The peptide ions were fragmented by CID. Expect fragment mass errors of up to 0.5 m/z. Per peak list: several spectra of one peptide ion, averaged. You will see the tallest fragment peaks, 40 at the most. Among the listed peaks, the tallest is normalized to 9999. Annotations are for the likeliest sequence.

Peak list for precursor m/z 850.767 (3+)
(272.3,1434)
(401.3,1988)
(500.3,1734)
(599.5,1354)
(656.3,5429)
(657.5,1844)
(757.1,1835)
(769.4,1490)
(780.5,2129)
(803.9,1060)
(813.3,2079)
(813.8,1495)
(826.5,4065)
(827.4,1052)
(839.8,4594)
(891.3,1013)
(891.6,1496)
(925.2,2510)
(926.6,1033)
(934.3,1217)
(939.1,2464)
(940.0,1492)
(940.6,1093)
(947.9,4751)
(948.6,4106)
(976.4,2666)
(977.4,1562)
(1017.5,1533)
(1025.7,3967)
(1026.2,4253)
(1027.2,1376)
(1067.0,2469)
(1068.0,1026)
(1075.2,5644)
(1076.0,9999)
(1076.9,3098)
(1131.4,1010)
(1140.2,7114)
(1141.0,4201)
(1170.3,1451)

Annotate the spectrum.
y2 272.3; y3 401.3; y4 500.3; y5 599.5; y6 656.3; b13^2+ 757.1; y7 or b7 769.4; b14^2+ 813.3; y8 826.5; y8 M+1 827.4; b16^2+ or y16^2+ 891.3; b17-H2O^2+ 939.1; b17^2+ 947.9; b18^2+ 976.4; b19-NH3^2+ or b19-H2O^2+ 1017.5; b19^2+ 1026.2; b20^2+ 1076.0; b21^2+ 1140.2

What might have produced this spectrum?
C(cam)LHTGISEEELNEIVGLGVVEPR, 0.99

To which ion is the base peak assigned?
m/z 1076.0 is b20^2+: the first 20 residues (CLHTGISEEELNEIVGLGVV), charge 2+.

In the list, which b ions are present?
b13, b14, b17, b18, b19, b20 and b21.

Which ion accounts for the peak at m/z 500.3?
The m/z 500.3 peak is y4, meaning the last 4 residues (VEPR), charge 1+.